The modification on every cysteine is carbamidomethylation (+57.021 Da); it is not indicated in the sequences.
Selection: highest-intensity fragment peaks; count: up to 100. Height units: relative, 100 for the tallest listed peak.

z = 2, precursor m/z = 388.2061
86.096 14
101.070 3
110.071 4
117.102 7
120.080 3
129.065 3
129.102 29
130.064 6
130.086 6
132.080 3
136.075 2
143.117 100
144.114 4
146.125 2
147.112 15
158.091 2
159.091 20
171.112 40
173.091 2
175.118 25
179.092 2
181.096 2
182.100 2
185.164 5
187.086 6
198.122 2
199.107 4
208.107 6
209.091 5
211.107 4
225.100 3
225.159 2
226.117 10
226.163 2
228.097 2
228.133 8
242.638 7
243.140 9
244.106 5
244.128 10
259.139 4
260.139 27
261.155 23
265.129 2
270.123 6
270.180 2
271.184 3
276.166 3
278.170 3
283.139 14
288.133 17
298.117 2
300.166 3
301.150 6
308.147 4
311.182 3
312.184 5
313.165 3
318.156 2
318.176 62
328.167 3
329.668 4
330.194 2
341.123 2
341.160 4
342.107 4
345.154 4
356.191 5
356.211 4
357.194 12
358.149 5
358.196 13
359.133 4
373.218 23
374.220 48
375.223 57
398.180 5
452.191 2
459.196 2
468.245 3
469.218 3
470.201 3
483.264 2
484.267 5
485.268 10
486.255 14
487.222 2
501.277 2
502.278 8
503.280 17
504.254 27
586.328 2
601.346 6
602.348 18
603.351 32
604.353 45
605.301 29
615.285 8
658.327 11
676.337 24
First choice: VATWGNK
Match probability: 0.99
Could also be: none
Mods: none
Elemental formula: C35H54N10O10
Error: -6.2 ppm
Measured neutral mass: 774.398 Da
Stretches of unproven order: none
Fragment ions:
y1	147.112
y2	261.155
y3	318.176
y4	504.254
y5	605.301
y6	676.337
b2	171.112
y1-H2O	129.102
y1-NH3	130.086
y2-NH3	244.128
y3-H2O	300.166
y3-NH3	301.150
y4-NH3	487.222
y6-H2O	658.327
y6-H2O²⁺	329.668
a2	143.117
TWG internal	345.154
WGN internal	358.149
TWGN internal	459.196
immonium W	159.091

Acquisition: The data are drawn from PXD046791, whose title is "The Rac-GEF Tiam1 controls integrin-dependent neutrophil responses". Source organism: Mus musculus. Sample details: material: neutrophils; treatment: fMLP; bait GST-Rac1-G15A; extract: GST-Rac1-G15A pull-down, high-pH reversed-phase fractions. The proteins had been digested by trypsin. Instrument: Orbitrap Fusion Lumos, HCD.